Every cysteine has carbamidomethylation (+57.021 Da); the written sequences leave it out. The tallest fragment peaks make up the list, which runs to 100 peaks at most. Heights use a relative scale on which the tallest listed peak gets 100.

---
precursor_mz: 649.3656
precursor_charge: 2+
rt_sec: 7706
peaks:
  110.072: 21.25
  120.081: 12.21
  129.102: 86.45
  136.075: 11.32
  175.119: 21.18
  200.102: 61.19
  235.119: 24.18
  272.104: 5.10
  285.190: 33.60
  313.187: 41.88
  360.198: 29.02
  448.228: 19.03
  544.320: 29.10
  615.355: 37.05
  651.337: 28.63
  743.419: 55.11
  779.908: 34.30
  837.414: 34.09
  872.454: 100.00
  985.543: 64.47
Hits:
  AGALLEQAALGGAR [medium]
  AGALLEQAAIGGAR [very low]
Mass alone cannot separate the I and L versions.
Observed mass: 1296.717 Da
Labelled peaks, assuming the first: y9 (872.454), y10 (985.543), b3 (200.102), y8 (743.419), b4 (313.187), y7 (615.355), a4 (285.190), y6 (544.320), y4 (360.198), y1 (175.119)

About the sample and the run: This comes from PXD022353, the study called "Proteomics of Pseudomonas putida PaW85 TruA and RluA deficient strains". Biological source: Pseudomonas putida KT2440. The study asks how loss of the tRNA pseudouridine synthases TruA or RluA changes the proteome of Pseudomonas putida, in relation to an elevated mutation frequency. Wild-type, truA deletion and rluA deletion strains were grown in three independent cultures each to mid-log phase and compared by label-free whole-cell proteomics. Sample details: strain: PaW85 (KT2440 isogenic); material: whole cells; genotype: truA deletion; medium: M9 glucose + casamino acids; time: mid-log phase. Protease: trypsin. Note that the instrument was LTQ Orbitrap XL.